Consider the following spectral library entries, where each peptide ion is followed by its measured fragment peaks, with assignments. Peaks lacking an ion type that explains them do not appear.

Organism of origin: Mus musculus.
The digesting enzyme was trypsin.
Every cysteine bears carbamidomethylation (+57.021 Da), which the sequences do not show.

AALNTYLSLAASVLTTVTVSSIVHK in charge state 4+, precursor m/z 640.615
[110.071 20] = imm(H)
[115.087 30] = a2
[129.102 14] = y1-H2O
[130.087 7] = y1-NH3
[136.076 71] = imm(Y)
[143.081 27] = b2
[147.112 15] = y1
[157.133 9] = int(AL-CO)
[159.113 22] = int(SV-CO)
[173.128 28] = int(LS-CO)
[183.113 7] = int(LS-H2O)
[185.128 10] = int(AL)
[185.165 10] = int(VL-CO)
[187.108 17] = int(SV)
[187.144 9] = int(LT-CO)
[197.128 8] = int(LT-H2O)
[201.123 21] = int(LS)
[212.103 10] = int(AAS-H2O)
[213.160 7] = int(VL)
[215.139 10] = int(LT)
[216.098 8] = int(NT)
[228.134 12] = int(LN)
[230.113 10] = int(AAS)
[240.134 20] = int(ASV-H2O)
[256.166 9] = b3
[258.145 10] = int(ASV)
[266.161 14] = y2-H2O
[272.161 8] = int(SLA)
[283.177 9] = y5-H2O^2
[284.171 38] = y2
[300.191 7] = int(SVL)
[311.171 17] = int(LNT-H2O)
[329.180 11] = int(LNT)
[343.195 6] = int(SLAA)
[371.229 8] = int(ASVL)
[379.161 6] = int(NTY)
[383.238 24] = y3
[453.248 6] = b5-H2O
[471.254 13] = b5
[496.319 9] = y4
[526.808 9] = y10-H2O^2
[535.812 7] = y10^2
[583.356 15] = y5
[586.335 16] = y11^2
[616.304 15] = b6-H2O
[617.299 13] = b6-NH3
[634.324 10] = b6
[642.877 19] = y12^2
[652.373 7] = y6-H2O
[653.367 6] = y6-NH3
[670.387 54] = y6
[729.390 6] = b7-H2O
[730.374 11] = b7-NH3
[735.929 12] = y14^2
[747.396 7] = b7
[762.446 6] = y15-H2O^2
[769.457 32] = y7
[771.453 12] = y15^2
[806.968 7] = y16^2
[816.425 31] = b8-H2O
[817.417 25] = b8-NH3
[834.440 14] = b8
[852.490 8] = y8-H2O
[870.503 100] = y8
[929.506 10] = b9-H2O
[930.497 9] = b9-NH3
[947.517 8] = b9
[969.574 37] = y9
[1070.621 48] = y10
[1171.667 48] = y11
[1284.752 25] = y12
Probability: 99%

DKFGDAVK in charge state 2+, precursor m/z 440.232
[120.081 7] = imm(F)
[129.102 100] = y1-H2O
[130.086 23] = y1-NH3
[147.113 36] = y1
[226.119 14] = b2-H2O
[244.094 2] = int(GDA)
[244.128 10] = b2
[246.181 11] = y2
[317.217 6] = y3
[320.122 4] = int(FGD)
[374.205 4] = y7-NH3^2
[382.713 5] = y7^2
[391.159 6] = int(FGDA)
[431.227 3] = p-H2O^2
[431.714 3] = p-NH3^2
[489.267 11] = y5
[634.274 3] = b6
[636.334 35] = y6
Probability: 99%